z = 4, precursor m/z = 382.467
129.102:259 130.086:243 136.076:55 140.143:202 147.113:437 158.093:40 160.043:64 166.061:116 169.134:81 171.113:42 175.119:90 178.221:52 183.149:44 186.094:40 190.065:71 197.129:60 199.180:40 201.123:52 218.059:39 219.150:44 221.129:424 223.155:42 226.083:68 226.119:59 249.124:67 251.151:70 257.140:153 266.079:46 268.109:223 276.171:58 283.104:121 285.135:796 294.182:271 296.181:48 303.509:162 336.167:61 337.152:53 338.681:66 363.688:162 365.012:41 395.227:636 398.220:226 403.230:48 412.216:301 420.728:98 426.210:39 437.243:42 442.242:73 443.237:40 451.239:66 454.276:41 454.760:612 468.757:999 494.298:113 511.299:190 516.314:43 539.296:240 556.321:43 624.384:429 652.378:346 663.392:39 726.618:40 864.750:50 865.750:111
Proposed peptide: FHLGDRPIPVTFK
Reliability: confident, 99%
PTMs: none
Formula: C73H111N19O17
Calculated monoisotopic mass: 1525.8405 Da
Share of listed intensity explained: 57%
Cleavages seen: 9 of 12
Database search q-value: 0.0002
Species: Homo sapiens
Measured neutral mass: 1525.839 Da
Residues the ladder does not order: F1-H2, G4-R6
Interpreted peaks: 147.11 is y(1) +K, 294.18 is y(2) +F, 395.23 is y(3) +T, 494.30 is y(4) +V, 296.18 is y(5)²⁺ +P, 285.14 is b(2) +FH, 398.22 is b(3) +L, 363.69 is b(6)²⁺ +GDR, 412.22 is b(7)²⁺ +P, 468.76 is b(8)²⁺ +I, 129.10 is y(1)-H2O, 130.09 is y(1)-NH3, 276.17 is y(2)-H2O, 556.32 is y(10)-H2O²⁺, 257.14 is a(2), 169.13 is int PV-CO, 171.11 is int LG, 197.13 is int PV, 201.12 is int VT, 221.13 is int TF-CO, 223.16 is int HL-CO, 249.12 is int TF, 251.15 is int HL, 426.21 is int GDRP, 442.24 is int LGDR

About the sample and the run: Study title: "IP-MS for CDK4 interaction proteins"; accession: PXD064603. Derived from Homo sapiens. The sample: strain: HEK-293T; material: cells; genotype: Flag-CDK4 overexpression; treatment: anti-Flag immunoprecipitation; time: 48 h after transfection; extract: Flag M2-agarose pull-down, SDS-PAGE. The protein sample was treated with trypsin for digestion. Mass spectrometer: Orbitrap Fusion Lumos. Fragmentation method: HCD.